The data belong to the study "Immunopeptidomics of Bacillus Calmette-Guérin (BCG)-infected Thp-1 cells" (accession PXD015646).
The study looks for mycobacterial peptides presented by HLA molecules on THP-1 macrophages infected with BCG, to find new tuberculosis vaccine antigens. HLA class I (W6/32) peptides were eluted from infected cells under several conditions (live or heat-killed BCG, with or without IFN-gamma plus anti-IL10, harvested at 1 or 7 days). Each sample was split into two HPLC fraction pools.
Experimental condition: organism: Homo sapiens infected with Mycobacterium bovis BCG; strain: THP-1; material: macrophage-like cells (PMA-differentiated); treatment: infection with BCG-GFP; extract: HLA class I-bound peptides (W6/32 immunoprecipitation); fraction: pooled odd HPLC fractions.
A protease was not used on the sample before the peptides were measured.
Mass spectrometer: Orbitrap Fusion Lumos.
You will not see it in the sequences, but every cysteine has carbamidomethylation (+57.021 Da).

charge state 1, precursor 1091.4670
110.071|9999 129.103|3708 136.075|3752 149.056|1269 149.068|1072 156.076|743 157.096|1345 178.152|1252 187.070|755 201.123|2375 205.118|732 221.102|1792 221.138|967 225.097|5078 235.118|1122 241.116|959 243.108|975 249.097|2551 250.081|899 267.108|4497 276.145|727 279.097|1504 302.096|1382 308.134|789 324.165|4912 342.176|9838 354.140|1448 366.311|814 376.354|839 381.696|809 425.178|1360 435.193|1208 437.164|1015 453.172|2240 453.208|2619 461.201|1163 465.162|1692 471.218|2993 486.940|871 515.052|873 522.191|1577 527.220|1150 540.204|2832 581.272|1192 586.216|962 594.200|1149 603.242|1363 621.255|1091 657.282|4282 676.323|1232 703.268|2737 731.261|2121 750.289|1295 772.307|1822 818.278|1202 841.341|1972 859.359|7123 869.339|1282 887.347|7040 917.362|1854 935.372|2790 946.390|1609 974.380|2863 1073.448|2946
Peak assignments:
205.118	y2+
342.176	y3+
471.218	y4+
657.282	y6+
772.307	y7+
935.372	y8+
157.096	b2+
621.255	b6+
750.289	b7+
887.347	b8+
974.380	b9+
324.165	y3-H2O+
453.208	y4-H2O+
917.362	y8-H2O+
603.242	b6-H2O+
869.339	b8-H2O+
129.103	a2+
859.359	a8+
946.390	a9+
1073.448	precursor-H2O+
187.070	internal-GE
225.097	internal-HS
249.097	internal-EH-H2O
267.108	internal-EH
279.097	internal-YD
302.096	internal-DGE
354.140	internal-EHS
453.172	internal-GEEH
465.162	internal-YDGE
110.071	imm(H)
136.075	imm(Y)
Rank 1: GVYDGEEHSV (0.99)
Mods: none | Elemental formula: C46H66N12O19 | Calculated mass: 1090.4567 Da | Neutral mass: 1090.460 Da | Order taken from the database: G1-V2, G5-E6